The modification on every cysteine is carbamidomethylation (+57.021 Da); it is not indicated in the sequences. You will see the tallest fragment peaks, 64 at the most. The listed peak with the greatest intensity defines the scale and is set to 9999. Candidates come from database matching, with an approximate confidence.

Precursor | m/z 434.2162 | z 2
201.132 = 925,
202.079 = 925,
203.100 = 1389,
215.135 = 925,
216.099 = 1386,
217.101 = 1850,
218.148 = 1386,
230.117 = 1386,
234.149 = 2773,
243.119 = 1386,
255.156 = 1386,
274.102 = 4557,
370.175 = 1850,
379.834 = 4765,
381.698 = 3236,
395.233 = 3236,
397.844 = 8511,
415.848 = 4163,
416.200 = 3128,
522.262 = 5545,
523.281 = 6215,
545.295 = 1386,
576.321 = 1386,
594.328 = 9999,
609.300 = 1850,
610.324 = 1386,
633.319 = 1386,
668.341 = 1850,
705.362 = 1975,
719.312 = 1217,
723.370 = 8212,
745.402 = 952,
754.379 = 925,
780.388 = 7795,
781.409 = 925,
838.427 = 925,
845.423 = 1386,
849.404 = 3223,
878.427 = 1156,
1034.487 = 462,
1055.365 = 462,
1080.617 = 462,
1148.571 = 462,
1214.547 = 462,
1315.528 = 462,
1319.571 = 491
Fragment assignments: 594.328 is y5, 723.370 is y6, 780.388 is y7, 523.281 is y4, 274.102 is b3, 381.698 is y7-H2O^2, 395.233 is y3, 705.362 is y6-H2O, 576.321 is y5-H2O
Best hit: SGEAQTFK (prob. 99%)
Mods: none; Theoretical neutral mass: 866.4134 Da; Error: +5.1 ppm; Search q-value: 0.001; Observed mass: 866.418 Da; Residues whose order the peaks leave open: T6-K8

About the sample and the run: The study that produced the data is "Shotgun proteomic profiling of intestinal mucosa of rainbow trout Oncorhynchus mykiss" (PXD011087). Origin (species): Oncorhynchus mykiss. The sample: material: posterior intestinal mucosa; treatment: Yersinia ruckeri biotype 2 (A7959-11) bath exposure; time: 3 days post exposure; extract: FASP tryptic digest. Enzyme used for proteolysis: trypsin. Mass spectrometer: TripleTOF 5600.